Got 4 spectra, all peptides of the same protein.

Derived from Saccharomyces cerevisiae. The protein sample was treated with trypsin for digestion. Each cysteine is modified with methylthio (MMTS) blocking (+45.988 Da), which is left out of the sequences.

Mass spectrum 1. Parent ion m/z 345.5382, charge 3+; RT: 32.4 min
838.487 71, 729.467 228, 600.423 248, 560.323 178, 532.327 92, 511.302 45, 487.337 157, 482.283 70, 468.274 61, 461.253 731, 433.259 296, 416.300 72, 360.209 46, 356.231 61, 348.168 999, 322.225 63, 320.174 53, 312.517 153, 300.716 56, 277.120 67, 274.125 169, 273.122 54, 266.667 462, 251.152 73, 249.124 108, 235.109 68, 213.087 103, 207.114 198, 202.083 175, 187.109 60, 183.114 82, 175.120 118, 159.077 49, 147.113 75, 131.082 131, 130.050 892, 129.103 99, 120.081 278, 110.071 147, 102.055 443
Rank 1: ASFELALKR
Assignment confidence: confident, 99%
Runners-up: none close
Peak assignments: imm(E) at 102.055; imm(F) at 120.081; y5 at 600.423; y6 at 729.467; y4 at 487.337; a2 at 131.082; y1 at 175.120; y3 at 416.300; y8^2+ at 482.283; y6-H2O^2+ at 356.231; y5^2+ at 300.716; b2 at 159.077

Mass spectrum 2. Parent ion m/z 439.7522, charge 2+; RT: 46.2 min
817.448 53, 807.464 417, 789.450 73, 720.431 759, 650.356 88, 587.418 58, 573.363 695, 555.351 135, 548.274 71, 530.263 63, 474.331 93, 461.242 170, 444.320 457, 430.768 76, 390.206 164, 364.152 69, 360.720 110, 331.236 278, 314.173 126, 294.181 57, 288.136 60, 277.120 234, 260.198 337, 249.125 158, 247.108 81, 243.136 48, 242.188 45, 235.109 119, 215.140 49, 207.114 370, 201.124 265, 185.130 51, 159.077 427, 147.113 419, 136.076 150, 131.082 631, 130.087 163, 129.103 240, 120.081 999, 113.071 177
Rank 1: ASFELALK
Assignment confidence: confident, 99%
Runners-up: none close
Peak assignments: imm(F) at 120.081; y6 at 720.431; y5 at 573.363; a2 at 131.082; y4 at 444.320; b2 at 159.077; y1 at 147.113; y7 at 807.464; int(SF-CO) at 207.114; y2 at 260.198; y3 at 331.236; y1-H2O at 129.103; int(FE) at 277.120; int(FELA) at 461.242; int(FEL) at 390.206; y1-NH3 at 130.087; int(FE-CO) at 249.125; y5-H2O at 555.351; int(ELA) at 314.173; int(SF) at 235.109; y6^2+ at 360.720; y7-H2O at 789.450; b5 at 548.274; int(SFE) at 364.152; b5-H2O at 530.263; b3-H2O at 288.136; int(LA) at 185.130; int(EL-CO) at 215.140; int(EL) at 243.136; y2-H2O at 242.188

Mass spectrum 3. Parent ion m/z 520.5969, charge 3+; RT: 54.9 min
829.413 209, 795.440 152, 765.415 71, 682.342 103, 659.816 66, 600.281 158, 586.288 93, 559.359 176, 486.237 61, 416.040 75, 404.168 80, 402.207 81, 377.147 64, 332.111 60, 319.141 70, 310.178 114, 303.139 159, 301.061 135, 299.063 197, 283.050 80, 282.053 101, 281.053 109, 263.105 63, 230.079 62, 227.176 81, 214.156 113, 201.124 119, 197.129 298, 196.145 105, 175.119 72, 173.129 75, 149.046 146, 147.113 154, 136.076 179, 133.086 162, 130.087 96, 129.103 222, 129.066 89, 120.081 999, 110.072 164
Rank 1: QIFDNLFDKEYK
Assignment confidence: confident, 99%
Runners-up: none close
Peak assignments: imm(F) at 120.081; y1-H2O at 129.103; y6 at 829.413; imm(Y) at 136.076; b5-H2O at 600.281; y1 at 147.113; y2 at 310.178; a2 at 214.156; y5 at 682.342; y1-NH3 at 130.087; y9^2+ at 586.288; y10^2+ at 659.816; int(FDN) at 377.147; int(FD) at 263.105; int(DN) at 230.079; b4-H2O at 486.237

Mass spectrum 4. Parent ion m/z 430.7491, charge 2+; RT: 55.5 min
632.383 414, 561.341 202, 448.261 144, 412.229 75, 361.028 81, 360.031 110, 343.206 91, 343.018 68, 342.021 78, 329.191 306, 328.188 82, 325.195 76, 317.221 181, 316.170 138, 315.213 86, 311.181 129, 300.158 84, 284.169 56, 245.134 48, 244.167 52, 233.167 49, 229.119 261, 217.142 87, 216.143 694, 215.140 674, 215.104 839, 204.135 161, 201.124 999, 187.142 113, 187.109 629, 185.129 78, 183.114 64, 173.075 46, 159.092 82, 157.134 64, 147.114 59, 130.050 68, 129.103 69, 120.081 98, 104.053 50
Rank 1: DLALMLGK
Assignment confidence: confident, 99%
Runners-up: none close
Peak assignments: a2 at 201.124; y2-NH3 at 187.109; y6 at 632.383; b2 at 229.119; y5 at 561.341; y3 at 317.221; y2 at 204.135; y4 at 448.261; int(ALM) at 316.170; b3 at 300.158; int(LA) at 185.129; y1-H2O at 129.103; int(LA-CO) at 157.134; y1 at 147.114; imm(M) at 104.053; int(LM) at 245.134

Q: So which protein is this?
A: Isocitrate dehydrogenase [NADP] (IDP3, P53982).

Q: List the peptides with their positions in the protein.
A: ASFELALK (195-202), ASFELALKR (195-203), QIFDNLFDKEYK (225-236), DLALMLGK (376-383).

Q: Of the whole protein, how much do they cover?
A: 29 of 420 residues covered (7%).